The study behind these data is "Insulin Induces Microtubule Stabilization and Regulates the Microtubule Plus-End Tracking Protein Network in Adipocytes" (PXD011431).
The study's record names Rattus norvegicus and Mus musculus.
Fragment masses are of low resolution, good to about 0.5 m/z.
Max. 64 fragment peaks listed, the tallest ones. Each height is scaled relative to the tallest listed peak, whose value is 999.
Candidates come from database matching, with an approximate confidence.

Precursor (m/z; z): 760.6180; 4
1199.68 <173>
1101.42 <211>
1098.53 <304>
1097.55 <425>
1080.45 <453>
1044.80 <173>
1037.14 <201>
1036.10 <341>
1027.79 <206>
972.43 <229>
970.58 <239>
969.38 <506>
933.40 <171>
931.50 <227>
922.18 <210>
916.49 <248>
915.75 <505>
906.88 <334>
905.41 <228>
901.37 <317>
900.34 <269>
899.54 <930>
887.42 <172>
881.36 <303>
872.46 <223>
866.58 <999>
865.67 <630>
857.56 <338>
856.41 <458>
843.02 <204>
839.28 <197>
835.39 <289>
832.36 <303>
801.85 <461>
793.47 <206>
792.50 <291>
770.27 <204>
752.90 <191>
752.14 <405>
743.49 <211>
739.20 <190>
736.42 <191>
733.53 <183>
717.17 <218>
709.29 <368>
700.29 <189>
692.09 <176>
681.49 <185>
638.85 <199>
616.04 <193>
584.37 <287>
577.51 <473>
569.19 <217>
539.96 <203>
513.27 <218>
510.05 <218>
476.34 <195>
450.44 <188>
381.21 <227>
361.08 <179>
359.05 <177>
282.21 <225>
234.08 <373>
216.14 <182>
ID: LM(ox)DHVGTEPSM(ox)KEDQVIQLM(ox)NTIFSK (prob. 99%)
Elemental formula: C129H211N33O45S3; Theoretical neutral mass: 3038.4399 Da; Measured neutral mass: 3038.443 Da
Fragment annotation: {"y2": 234.08, "y3": 381.21, "y6": 709.29, "y7": 856.41, "y8": 969.38, "y9": 1097.55, "y15 2+": 905.41, "b4": 513.27, "b7": 770.27, "b8 2+": 450.44, "b14 2+": 801.85, "b15 2+": 865.67, "b15 3+": 577.51, "b16 2+": 915.75, "b17 2+": 972.43, "b18 2+": 1036.10, "y2-H2O": 216.14, "b8-H2O": 881.36, "y8 isotope": 970.58, "y9 isotope": 1098.53}